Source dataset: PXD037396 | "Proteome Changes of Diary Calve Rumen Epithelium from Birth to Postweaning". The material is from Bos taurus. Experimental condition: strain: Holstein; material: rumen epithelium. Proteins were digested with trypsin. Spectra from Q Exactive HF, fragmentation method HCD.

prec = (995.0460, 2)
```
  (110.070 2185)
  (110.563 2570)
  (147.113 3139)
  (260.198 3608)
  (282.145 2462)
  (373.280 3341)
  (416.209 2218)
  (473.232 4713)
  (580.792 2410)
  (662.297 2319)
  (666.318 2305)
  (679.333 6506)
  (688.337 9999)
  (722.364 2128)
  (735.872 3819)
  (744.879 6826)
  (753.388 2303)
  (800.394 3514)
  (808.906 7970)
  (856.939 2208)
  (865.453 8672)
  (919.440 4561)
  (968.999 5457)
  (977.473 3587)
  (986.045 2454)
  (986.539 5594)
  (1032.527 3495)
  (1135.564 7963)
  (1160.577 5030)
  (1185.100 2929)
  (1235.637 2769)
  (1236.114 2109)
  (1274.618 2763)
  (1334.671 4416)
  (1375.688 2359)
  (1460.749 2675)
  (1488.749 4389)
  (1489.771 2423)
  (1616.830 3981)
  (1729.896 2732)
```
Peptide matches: {"RPPGGPGGGGELQNTLQLIK": "90%"}
Calculated mass: 1988.0803 Da
Species: Bos taurus
Precursor neutral mass: 1988.077 Da
Order taken from the database: R1-E11
Interpreted peaks: 147.113 -> y1, 260.198 -> y2, 373.280 -> y3, 580.792 -> b13^2, 679.333 -> b15-18^2, 688.337 -> b15^2, 735.872 -> b16-18^2, 744.879 -> b16^2, 800.394 -> b17-17^2, 808.906 -> b17^2, 856.939 -> b18-17^2, 865.453 -> b18^2, 919.440 -> b11, 986.045 -> prec-18^2, 986.539 -> prec-17^2, 1032.527 -> b12, 1160.577 -> b13, 1274.618 -> b14, 1375.688 -> b15, 1460.749 -> a16, 1488.749 -> b16, 1616.830 -> b17, 1729.896 -> b18